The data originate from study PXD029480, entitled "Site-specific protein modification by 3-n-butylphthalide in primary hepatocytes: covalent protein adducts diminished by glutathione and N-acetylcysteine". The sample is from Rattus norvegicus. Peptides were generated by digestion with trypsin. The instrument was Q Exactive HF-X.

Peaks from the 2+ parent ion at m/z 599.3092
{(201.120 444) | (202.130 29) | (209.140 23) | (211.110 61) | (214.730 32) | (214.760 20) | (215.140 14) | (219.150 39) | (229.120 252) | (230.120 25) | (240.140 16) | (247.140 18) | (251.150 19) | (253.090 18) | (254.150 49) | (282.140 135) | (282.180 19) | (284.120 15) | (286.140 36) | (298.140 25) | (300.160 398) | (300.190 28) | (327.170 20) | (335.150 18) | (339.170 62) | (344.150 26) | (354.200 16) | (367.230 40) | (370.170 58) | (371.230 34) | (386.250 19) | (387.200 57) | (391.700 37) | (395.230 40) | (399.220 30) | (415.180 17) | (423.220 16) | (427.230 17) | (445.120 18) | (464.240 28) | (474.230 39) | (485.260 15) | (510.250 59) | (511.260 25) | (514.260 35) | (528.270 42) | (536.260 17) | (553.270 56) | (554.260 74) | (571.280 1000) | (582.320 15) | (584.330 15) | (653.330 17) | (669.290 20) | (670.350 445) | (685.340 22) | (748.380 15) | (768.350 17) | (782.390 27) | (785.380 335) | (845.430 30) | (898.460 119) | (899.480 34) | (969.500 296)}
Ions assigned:
571.280: y5
670.350: y6
201.120: a2
300.160: b3
785.380: y7
969.500: y9
229.120: b2
282.140: b3-18
898.460: y8
554.260: y5-17
211.110: b2-18
510.250: b5-18
370.170: y3-17
387.200: y3
553.270: y5-18
528.270: b5
395.230: b4-18
474.230: y4
286.140: y5(2+)
327.170: y6-17(2+)
653.330: y6-17
768.350: y7-17
485.260: y9(2+)
Possible peptides:
#1 EVALDVPSPDR (99%)
Mods: none; Chemical formula: C51H84N14O19; Theoretical neutral mass: 1196.6037 Da; Mass error: +0.1 ppm; Cleavages seen: 7 of 10; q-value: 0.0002; Source protein: Complex I intermediate-associated protein 30, mitochondrial (Ndufaf1, A6HPG9); Precursor neutral mass: 1196.604 Da; Order not fixed by the main ion series: E1-V2, P9-R11